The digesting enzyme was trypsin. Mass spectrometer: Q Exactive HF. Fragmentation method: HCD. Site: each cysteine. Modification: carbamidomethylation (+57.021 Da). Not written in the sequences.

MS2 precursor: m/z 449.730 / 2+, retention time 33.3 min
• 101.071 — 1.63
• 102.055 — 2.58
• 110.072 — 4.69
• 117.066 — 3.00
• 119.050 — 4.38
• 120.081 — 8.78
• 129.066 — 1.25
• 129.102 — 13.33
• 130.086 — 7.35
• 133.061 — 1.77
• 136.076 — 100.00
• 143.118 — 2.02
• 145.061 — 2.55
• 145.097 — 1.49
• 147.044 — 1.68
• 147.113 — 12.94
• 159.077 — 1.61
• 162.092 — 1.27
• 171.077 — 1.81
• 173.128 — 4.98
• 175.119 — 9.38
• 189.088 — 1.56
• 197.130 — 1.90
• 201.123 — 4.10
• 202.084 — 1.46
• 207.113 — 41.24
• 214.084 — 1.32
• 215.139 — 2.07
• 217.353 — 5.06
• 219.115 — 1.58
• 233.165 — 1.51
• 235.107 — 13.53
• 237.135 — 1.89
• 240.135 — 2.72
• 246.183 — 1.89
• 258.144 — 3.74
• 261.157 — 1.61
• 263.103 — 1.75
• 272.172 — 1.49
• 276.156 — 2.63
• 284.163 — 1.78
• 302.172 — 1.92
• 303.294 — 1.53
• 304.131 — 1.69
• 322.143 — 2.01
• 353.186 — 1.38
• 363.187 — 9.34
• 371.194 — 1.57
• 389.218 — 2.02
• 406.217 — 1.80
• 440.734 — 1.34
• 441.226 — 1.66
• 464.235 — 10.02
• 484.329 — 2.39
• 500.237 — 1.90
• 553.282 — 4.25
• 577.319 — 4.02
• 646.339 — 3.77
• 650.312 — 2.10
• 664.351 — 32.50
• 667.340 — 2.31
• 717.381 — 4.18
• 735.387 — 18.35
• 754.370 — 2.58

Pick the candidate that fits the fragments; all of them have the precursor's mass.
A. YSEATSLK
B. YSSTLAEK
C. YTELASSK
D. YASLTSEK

Choose D, YASLTSEK.

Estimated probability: 99%
Annotation: immonium E (102.06), y1-H2O (129.10), y1-NH3 (130.09), immonium Y (136.08), y1 (147.11), internal AS (159.08), internal TS-H2O (171.08), internal SL-CO (173.13), internal TS (189.09), internal LT-H2O (197.13), internal SL (201.12), a2 (207.11), internal LT (215.14), b2 (235.11), y2-H2O (258.14), y2 (276.16), internal SLT-H2O (284.16), internal SLT (302.17), b3-H2O (304.13), b3 (322.14), y3 (363.19), y4 (464.24), y5 (577.32), y6-H2O (646.34), y6 (664.35), y7-H2O (717.38), y7 (735.39)